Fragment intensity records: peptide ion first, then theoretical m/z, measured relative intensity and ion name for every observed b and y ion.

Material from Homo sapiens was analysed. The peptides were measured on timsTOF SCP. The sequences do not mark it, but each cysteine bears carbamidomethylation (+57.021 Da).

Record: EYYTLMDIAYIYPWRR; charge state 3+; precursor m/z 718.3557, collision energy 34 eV
<peaks>
1) 293.113 0.59 b2
2) 456.177 0.91 b3
3) 562.804 0.73 y8++
4) 676.859 0.22 y10++
5) 742.379 1.00 y11++
6) 798.921 0.85 y12++
7) 849.445 0.74 y13++
8) 1012.509 0.64 y15++
</peaks>

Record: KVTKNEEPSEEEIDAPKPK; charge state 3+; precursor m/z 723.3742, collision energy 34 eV
<peaks>
1) 244.166 0.61 y2
2) 329.218 0.44 b3
3) 384.734 0.72 y7++
4) 415.224 0.61 b7++
5) 449.256 0.50 y8++
6) 463.751 0.84 b8++
7) 469.313 0.84 y4
8) 507.267 0.95 b9++
9) 513.777 0.53 y9++
10) 540.350 0.48 y5
11) 571.356 0.24 b5
12) 571.788 0.74 b10++
13) 578.298 0.46 y10++
14) 636.309 0.43 b11++
15) 655.377 0.69 y6
16) 670.341 0.40 y12++
17) 700.831 1.00 b12++
18) 734.862 0.13 y13++
19) 757.373 0.44 b13++
20) 768.461 0.50 y7
21) 814.886 0.43 b14++
22) 829.441 0.53 b7
23) 850.405 0.55 b15++
24) 897.504 0.09 y8
25) 962.979 0.47 b17++
26) 970.976 0.35 y17++
27) 1011.505 0.50 b18++
28) 1020.510 0.51 y18++
29) 1026.547 0.32 y9
30) 1142.569 0.16 b10
31) 1155.589 0.36 y10
32) 1339.674 0.46 y12
</peaks>

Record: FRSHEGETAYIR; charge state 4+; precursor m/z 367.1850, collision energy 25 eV
<peaks>
1) 288.203 0.94 y2
2) 304.177 0.69 b2
3) 329.159 1.00 b5++
4) 357.670 0.69 b6++
5) 391.209 0.28 b3
6) 422.191 0.38 b7++
7) 451.266 0.73 y3
8) 472.715 0.64 b8++
9) 522.303 0.80 y4
10) 528.268 0.78 b4
11) 657.310 0.58 b5
12) 714.332 0.42 b6
13) 944.422 0.38 b8
14) 1015.459 0.14 b9
</peaks>

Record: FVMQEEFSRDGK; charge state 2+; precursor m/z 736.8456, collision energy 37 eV
<peaks>
1) 247.144 0.88 b2
2) 378.185 0.32 b3
3) 475.262 0.15 y4
4) 506.243 1.00 b4
5) 562.294 0.56 y5
6) 635.286 0.13 b5
7) 709.363 0.53 y6
8) 764.328 0.34 b6
9) 838.405 0.37 y7
10) 911.397 0.38 b7
11) 967.448 0.62 y8
12) 1095.506 0.54 y9
13) 1226.547 0.35 y10
14) 1269.557 0.39 b10
</peaks>

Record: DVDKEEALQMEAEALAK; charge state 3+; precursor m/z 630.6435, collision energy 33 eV
<peaks>
1) 330.130 0.40 b3
2) 394.177 1.00 b7++
3) 402.271 0.42 y4
4) 450.719 0.49 b8++
5) 458.225 0.47 b4
6) 514.748 0.59 b9++
7) 531.314 0.38 y5
8) 587.267 0.49 b5
9) 602.351 0.85 y6
10) 716.310 0.56 b6
11) 731.393 0.58 y7
12) 787.347 0.93 b7
13) 838.414 0.55 y15++
14) 862.434 0.74 y8
15) 900.431 0.40 b8
16) 990.492 0.62 y9
</peaks>

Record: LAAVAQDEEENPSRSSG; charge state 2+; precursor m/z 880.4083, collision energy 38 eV
<peaks>
1) 256.166 0.77 b3
2) 355.234 0.68 b4
3) 554.330 0.53 b6
4) 590.289 0.92 y6
5) 669.357 0.97 b7
6) 704.332 0.31 y7
7) 833.375 1.00 y8
8) 962.417 0.88 y9
9) 1091.460 0.22 y10
</peaks>

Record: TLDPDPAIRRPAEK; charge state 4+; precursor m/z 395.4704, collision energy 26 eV
<peaks>
1) 330.166 0.19 b3
2) 378.727 0.17 y6++
3) 435.269 0.04 y7++
4) 444.245 0.21 y4
5) 470.788 0.36 y8++
6) 490.264 0.22 b9++
7) 519.314 1.00 y9++
8) 568.315 0.16 b10++
9) 576.828 0.25 y10++
10) 600.346 0.13 y5
11) 625.354 0.21 y11++
12) 682.868 0.19 y12++
13) 739.410 0.14 y13++
14) 869.532 0.14 y7
</peaks>

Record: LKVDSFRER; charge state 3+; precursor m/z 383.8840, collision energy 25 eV
<peaks>
1) 242.186 0.30 b2
2) 304.162 0.28 y2
3) 347.685 0.70 y5++
4) 405.199 0.58 y6++
5) 454.733 0.85 y7++
6) 460.263 0.35 y3
7) 518.780 1.00 y8++
8) 694.363 0.26 y5
9) 809.390 0.20 y6
</peaks>

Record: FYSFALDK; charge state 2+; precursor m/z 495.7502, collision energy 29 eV
<peaks>
1) 262.140 0.92 y2
2) 311.139 0.71 b2
3) 375.224 1.00 y3
4) 398.171 0.53 b3
5) 446.261 0.60 y4
6) 593.329 0.94 y5
7) 680.361 0.77 y6
8) 843.425 0.74 y7
</peaks>

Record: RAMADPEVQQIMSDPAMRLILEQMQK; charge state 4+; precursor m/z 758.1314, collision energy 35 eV
<peaks>
1) 386.176 0.32 b7++
2) 406.212 0.35 y3
3) 430.223 0.31 b4
4) 435.711 0.45 b8++
5) 499.740 0.63 b9++
6) 545.250 1.00 b5
7) 563.769 0.25 b10++
8) 620.311 0.36 b11++
9) 642.303 0.19 b6
10) 663.313 0.43 y5
11) 729.402 0.39 y12++
12) 771.345 0.38 b7
13) 776.397 0.17 y6
14) 830.431 0.51 y14++
15) 870.414 0.36 b8
16) 895.952 0.37 y15++
17) 952.494 0.32 y16++
18) 998.472 0.16 b9
19) 1016.523 0.14 y17++
20) 1080.552 0.21 y18++
21) 1126.531 0.10 b10
22) 1127.561 0.26 b20++
</peaks>

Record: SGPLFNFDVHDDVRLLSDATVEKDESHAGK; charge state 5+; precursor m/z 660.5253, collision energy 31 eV
<peaks>
1) 242.114 0.51 b3
2) 499.262 0.71 y5
3) 502.266 0.21 b5
4) 628.305 1.00 y6
5) 636.315 0.65 y12++
6) 672.796 0.65 b12++
7) 737.344 0.96 y14++
8) 743.332 0.34 y7
9) 871.427 0.46 y8
10) 1000.469 0.40 y9
11) 1229.559 0.35 b11
</peaks>

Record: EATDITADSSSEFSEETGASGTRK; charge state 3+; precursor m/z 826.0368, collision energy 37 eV
<peaks>
1) 417.162 0.90 b4
2) 530.246 0.59 b5
3) 548.315 0.56 y5
4) 777.421 0.23 y8
5) 786.860 0.99 y15++
6) 830.376 0.80 y16++
7) 887.890 0.69 y17++
8) 923.409 0.42 y18++
9) 973.932 0.87 y19++
10) 1122.539 0.70 y11
11) 1138.512 1.00 y22++
</peaks>

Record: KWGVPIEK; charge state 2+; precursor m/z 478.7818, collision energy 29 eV
<peaks>
1) 276.155 0.27 y2
2) 315.182 0.12 b2
3) 372.203 0.17 b3
4) 389.239 0.25 y3
5) 471.271 0.60 b4
6) 486.292 1.00 y4
7) 568.324 0.22 b5
8) 585.361 0.13 y5
9) 642.382 0.48 y6
10) 681.408 0.17 b6
11) 810.451 0.11 b7
12) 828.461 0.21 y7
</peaks>